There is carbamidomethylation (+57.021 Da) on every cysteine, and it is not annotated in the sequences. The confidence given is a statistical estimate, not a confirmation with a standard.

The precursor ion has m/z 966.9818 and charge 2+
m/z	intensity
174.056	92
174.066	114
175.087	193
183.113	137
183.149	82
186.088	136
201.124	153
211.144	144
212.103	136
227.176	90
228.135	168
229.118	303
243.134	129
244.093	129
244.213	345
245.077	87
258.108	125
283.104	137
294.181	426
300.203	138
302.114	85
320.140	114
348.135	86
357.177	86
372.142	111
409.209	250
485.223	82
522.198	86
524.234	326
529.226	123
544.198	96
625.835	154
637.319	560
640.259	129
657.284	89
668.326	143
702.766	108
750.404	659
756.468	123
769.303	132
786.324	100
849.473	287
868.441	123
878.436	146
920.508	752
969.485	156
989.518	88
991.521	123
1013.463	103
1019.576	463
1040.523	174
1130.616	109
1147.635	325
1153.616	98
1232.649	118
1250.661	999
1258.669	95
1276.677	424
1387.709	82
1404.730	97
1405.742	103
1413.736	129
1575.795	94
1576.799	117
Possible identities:
- IDEGNQEQVAVILDDFK: 99%
Mods: none
Formula: C84H133N21O31
Precursor mass error: +0.7 ppm
Backbone bonds with an ion: 13 of 16
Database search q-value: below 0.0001
Protein match: Filopodin, putative (EHI_167130, C4LYB3)
Protein positions: 784-800
Observed mass: 1931.949 Da
Peak labels: y8+ (920.508); y6+ (750.404); y5+ (637.319); y9+ (1019.576); y2+ (294.181); y11+ (1276.677); y4+ (524.234); y10+ (1147.635); b2+ (229.118); y7+ (849.473); y3+ (409.209); int QV (228.135); a2+ (201.124); b7-NH3+ (769.303); b6-NH3+ (640.259); int QE (258.108); b5+ (529.226); y14+ isotope (1576.799); y10-NH3+ (1130.616); y12+ isotope (1405.742); b7+ (786.324); y12+ (1404.730); y11-H2O+ (1258.669); y14+ (1575.795); int IL (227.176); b6+ (657.284); int DE (245.077); int EQV (357.177); y12-NH3+ (1387.709)

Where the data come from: Source species: Entamoeba histolytica HM-1:IMSS. Conditions of this sample: strain: HM-1:IMSS; material: trophozoites; genotype: HA-EhRacM overexpression; treatment: DSP crosslinking; medium: BIS medium; extract: anti-HA co-immunoprecipitation eluate. Protease for the digest: trypsin. What were the spectra measured on? Orbitrap Fusion Lumos.